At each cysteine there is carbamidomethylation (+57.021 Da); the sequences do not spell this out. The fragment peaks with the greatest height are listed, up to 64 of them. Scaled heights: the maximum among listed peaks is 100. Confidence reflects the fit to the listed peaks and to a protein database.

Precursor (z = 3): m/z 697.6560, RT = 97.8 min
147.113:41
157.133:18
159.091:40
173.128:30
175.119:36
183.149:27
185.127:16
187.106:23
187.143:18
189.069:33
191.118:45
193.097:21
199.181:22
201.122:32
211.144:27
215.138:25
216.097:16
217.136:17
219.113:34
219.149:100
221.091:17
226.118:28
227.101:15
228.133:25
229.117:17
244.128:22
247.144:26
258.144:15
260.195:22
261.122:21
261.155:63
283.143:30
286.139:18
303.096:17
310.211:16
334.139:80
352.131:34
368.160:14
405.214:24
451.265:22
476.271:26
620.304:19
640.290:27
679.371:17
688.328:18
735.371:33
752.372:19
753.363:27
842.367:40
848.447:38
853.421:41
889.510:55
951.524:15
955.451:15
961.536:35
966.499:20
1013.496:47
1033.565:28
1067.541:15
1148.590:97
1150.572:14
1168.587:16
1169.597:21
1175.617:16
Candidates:
* MGYFVDLDHPYITYDNK, probability 0.99
Error: +0.3 ppm
Share of listed intensity explained: 20%
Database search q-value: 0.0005
Marked peaks: {"147.113": "y1", "189.069": "b2", "244.128": "y2-NH3", "261.122": "y4-H2O++", "261.155": "y2", "352.131": "b3", "640.290": "y5", "735.371": "y6-H2O", "753.363": "y6", "1013.496": "y8", "1150.572": "y9"}

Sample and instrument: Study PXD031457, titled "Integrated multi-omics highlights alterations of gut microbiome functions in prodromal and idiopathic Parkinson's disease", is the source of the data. Recorded for this sample: organism: human gut metagenome; material: feces. Proteins were subjected to digestion with trypsin. Spectra were acquired on Q Exactive HF.